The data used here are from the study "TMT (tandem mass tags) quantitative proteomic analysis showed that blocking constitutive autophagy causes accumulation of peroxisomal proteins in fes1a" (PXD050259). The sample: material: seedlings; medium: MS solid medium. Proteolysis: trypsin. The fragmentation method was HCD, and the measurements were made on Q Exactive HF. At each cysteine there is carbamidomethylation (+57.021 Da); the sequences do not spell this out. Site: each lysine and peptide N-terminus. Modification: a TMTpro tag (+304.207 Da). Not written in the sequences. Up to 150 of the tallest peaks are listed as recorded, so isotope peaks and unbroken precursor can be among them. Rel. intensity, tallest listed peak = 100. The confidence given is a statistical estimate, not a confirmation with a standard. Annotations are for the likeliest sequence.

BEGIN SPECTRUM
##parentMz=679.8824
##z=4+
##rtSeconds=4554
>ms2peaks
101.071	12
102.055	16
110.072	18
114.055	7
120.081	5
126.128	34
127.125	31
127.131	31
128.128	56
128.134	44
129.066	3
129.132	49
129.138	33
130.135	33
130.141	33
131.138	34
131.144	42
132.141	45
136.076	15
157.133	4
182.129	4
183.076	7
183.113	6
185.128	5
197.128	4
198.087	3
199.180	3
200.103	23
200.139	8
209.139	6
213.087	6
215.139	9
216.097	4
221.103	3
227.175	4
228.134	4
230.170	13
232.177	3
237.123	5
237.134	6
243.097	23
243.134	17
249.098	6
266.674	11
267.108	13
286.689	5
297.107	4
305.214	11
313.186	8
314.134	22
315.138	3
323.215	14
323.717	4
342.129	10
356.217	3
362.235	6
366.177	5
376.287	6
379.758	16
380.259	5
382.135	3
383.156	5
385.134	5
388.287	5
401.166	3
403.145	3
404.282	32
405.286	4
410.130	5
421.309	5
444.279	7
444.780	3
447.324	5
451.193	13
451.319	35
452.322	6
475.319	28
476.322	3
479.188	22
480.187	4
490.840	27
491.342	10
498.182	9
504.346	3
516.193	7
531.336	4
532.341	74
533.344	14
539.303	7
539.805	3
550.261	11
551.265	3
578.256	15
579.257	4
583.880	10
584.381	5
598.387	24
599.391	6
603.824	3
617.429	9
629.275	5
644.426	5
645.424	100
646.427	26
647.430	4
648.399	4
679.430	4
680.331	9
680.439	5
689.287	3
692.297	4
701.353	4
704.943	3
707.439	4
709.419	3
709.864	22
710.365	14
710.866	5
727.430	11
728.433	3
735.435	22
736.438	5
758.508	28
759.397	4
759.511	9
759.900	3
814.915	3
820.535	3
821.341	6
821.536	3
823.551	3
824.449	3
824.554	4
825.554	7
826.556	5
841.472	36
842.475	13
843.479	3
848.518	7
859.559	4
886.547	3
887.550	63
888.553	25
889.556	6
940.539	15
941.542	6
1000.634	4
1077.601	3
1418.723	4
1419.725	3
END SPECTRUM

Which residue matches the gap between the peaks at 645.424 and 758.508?
Observed 113.084, residue mass 113.084, matched to leucine or isoleucine (L/I).

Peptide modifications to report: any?
None to report.

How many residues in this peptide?
18 residues in total.

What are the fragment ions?
101.071: imm. Q
102.055: imm. E
110.072: imm. H
120.081: imm. F
126.128: reporter ion
127.125: reporter ion
127.131: reporter ion
128.128: reporter ion
128.134: reporter ion
129.132: reporter ion
129.138: reporter ion
130.135: reporter ion
130.141: reporter ion
131.138: reporter ion
131.144: reporter ion
132.141: reporter ion
157.133: int(IA-CO)
185.128: int(IA)
197.128: int(VP)
199.180: int(LL-CO)
200.103: int(AQ)
200.139: int(QV-CO)
209.139: int(HV-CO)
213.087: int(PD)
215.139: int(LE-CO)
227.175: int(LL)
228.134: int(QV)
237.134: int(HV)
243.134: int(LE)
249.098: int(EH-H2O)
267.108: int(EH)
305.214: whole tag
313.186: int(IAQ)
342.129: int(PDE)
356.217: int(LLE)
366.177: int(EHV)
376.287: a1
382.135: int(DEH)
404.282: b1
405.286: b1 isotope
451.319: y1
452.322: y1 isotope
479.188: int(PDEH)
480.187: int(PDEH) isotope
504.346: a2
532.341: b2
533.344: b2 isotope
539.303: y6++
539.805: y6++ isotope
578.256: int(PDEHV)
579.257: int(PDEHV) isotope
598.387: y2
599.391: y2 isotope
603.824: y7++
617.429: a3
645.424: b3
646.427: b3 isotope
647.430: b3 2nd isotope
692.297: int(PDEHVN)
701.353: y9-NH3++
709.419: y3-H2O
709.864: y9++
710.365: y9++ isotope
710.866: y9++ 2nd isotope
727.430: y3
728.433: y3 isotope
758.508: b4
759.397: y10++
759.511: b4 isotope
759.900: y10++ isotope
814.915: y11-NH3++
824.449: y4-NH3
841.472: y4
842.475: y4 isotope
843.479: y4 2nd isotope
859.559: a5
887.550: b5
888.553: b5 isotope
889.556: b5 2nd isotope
940.539: y5
941.542: y5 isotope
1000.634: b6
1077.601: y6
1418.723: y9
1419.725: y9 isotope

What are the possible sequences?
VQLLEIAQVPDEHVNEFK
Conf.: secure, 99%

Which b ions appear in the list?
b1, b2, b3, b4, b5 and b6.

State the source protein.
UTP--glucose-1-phosphate uridylyltransferase 1 (UGP1, P57751), residues 268 to 285; number of other genes with the same peptide: 4.

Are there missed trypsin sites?
None.